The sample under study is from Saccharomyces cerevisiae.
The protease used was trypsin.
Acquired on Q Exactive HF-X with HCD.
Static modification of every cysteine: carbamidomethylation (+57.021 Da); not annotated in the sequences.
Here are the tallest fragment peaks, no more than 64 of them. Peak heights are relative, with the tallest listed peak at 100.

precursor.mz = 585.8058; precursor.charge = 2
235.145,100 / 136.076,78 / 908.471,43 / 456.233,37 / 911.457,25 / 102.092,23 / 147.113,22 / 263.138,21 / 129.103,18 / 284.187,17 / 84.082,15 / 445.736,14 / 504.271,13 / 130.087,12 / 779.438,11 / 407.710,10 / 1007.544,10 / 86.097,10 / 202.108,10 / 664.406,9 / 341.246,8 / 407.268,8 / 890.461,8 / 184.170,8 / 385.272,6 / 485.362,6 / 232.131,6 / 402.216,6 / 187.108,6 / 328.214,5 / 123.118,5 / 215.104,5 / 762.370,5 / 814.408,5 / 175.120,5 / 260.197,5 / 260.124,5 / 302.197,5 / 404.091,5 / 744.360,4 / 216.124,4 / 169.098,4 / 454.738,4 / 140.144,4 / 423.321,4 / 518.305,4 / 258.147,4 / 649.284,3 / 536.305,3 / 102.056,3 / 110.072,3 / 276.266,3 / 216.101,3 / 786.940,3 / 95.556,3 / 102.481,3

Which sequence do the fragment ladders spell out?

Taking the precursor at m/z 585.8058 with its charge of 2+, we get a neutral mass of 1169.597 Da.

y series read C-terminus first; origin at water plus a proton (19.018):
y1 147.113: +128.095 = K
y2 260.197: +113.084 = L/I
y3 407.268: +147.071 = F
y4 536.305: +129.037 = E
y5 664.406: +128.101 = K
y6 779.438: +115.032 = D
y7 908.471: +129.033 = E
y8 1007.544: +99.073 = V
Step from the last y ion to MH+: 163.06 = Y

The match is YVEDKEFLK (calculated mass 1169.597 Da). Caveat: nothing in these steps tells L from I.

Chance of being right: 99%
Annotated peaks: 235.15 a2; 136.08 imm. Y; 908.47 y7; 147.11 y1; 263.14 b2; 129.10 y1-H2O; 84.08 imm. K-NH3; 445.74 y7-H2O++; 504.27 y8++; 130.09 y1-NH3; 779.44 y6; 1007.54 y8; 86.10 imm. L/I; 664.41 y5; 407.27 y3; 890.46 y7-H2O; 260.20 y2; 454.74 y7++; 518.31 y4-H2O; 258.15 int KE; 536.31 y4; 102.06 imm. E